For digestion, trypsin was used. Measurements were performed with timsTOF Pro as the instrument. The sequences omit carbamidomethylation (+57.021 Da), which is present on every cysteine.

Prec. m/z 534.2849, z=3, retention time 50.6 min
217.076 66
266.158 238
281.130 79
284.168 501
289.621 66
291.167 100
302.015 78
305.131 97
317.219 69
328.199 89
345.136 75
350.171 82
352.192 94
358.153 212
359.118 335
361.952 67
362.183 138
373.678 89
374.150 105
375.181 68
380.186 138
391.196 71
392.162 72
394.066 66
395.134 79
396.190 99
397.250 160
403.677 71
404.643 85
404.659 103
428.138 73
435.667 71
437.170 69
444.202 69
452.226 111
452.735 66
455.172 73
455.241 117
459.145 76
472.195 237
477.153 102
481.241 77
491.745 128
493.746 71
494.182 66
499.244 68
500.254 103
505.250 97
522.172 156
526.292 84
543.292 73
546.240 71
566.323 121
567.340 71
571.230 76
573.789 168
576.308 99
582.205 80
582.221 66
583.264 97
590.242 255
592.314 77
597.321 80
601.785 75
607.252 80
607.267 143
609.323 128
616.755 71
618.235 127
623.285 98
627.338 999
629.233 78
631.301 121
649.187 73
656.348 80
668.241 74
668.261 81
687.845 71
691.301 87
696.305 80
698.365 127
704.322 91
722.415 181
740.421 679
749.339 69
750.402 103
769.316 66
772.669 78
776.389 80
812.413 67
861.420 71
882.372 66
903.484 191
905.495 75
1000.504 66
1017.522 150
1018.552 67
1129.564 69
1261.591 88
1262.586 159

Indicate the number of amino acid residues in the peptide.
It contains 13 residues.

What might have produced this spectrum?
LILN(+0.98)ENYLTELHK
Probability correct: 98%
Competing matches: nothing close

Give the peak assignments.
y5 = 627.338; y6 = 740.421; y2 = 284.168; int. N(+0.98)EN = 359.118; y2-H2O = 266.158; int. LN(+0.98)EN = 472.195; y7 = 903.484; y6-H2O = 722.415; y9++ = 573.789; y3 = 397.250; y8 = 1017.522; int. ELH = 380.186; y5-H2O = 609.323; b6 = 698.365; y10++ = 631.301; y8-H2O++ = 500.254; y10 = 1261.591; y4 = 526.292; b7 = 861.420; int. NYL = 391.196; y11++ = 687.845; y8-NH3 = 1000.504

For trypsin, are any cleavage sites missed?
Zero missed sites.

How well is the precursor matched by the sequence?
By calculation the m/z is 534.2909, which means an error of -11.2 ppm.

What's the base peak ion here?
The annotation at m/z 627.338 is y5, which stands for the last 5 residues (TELHK), charge 1+.

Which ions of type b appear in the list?
b6 and b7.